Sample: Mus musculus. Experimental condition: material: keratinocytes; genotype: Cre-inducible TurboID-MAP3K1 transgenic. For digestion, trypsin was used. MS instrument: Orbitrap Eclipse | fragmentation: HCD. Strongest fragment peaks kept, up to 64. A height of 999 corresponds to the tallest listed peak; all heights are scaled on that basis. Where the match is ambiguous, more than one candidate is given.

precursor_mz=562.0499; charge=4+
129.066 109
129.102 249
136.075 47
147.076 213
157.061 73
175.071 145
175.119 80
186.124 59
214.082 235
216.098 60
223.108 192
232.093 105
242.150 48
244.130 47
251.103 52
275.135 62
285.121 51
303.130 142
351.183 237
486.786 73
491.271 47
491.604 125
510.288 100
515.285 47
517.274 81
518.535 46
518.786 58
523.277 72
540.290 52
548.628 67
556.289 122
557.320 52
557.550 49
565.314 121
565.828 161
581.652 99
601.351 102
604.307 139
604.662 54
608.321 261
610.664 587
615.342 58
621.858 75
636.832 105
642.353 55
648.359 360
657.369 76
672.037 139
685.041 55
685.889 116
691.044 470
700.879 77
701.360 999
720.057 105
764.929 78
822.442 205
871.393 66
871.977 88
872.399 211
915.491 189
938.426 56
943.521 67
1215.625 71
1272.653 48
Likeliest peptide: SSGALSVDKK(cam)PTSTKPSSSAPR, low, 40%; else SSGALSVDKKPTSTK(cam)PSSSAPR, very low, 30%
Localization is not certain.
Neutral mass: 2244.170 Da
Explained peaks (top candidate): {"internal-GA": 129.066, "a2": 147.076, "b2-H2O": 157.061, "b2": 175.071, "y1": 175.119, "b3-H2O": 214.082, "internal-SGA": 216.098, "b3": 232.093, "internal-GAL": 242.150, "internal-DK": 244.130, "a4": 275.135, "b4-H2O": 285.121, "b4": 303.130, "y7^2": 351.183, "y14^3": 510.288, "internal-PTSTK": 515.285, "y5": 517.274, "y20^4": 518.535, "y20^4 isotope": 518.786, "y21^4": 540.290, "y15^3": 548.628, "prec-H2O^4": 557.550, "y16^3": 581.652, "y6": 604.307, "y12^2": 608.321, "y17^3": 610.664, "y18^3": 648.359, "y19^3": 672.037, "y20^3": 691.044, "y13^2": 700.879, "y7": 701.360, "y21^3": 720.057, "y14^2": 764.929, "y15^2": 822.442, "y16^2": 871.977, "y17^2": 915.491, "y12": 1215.625}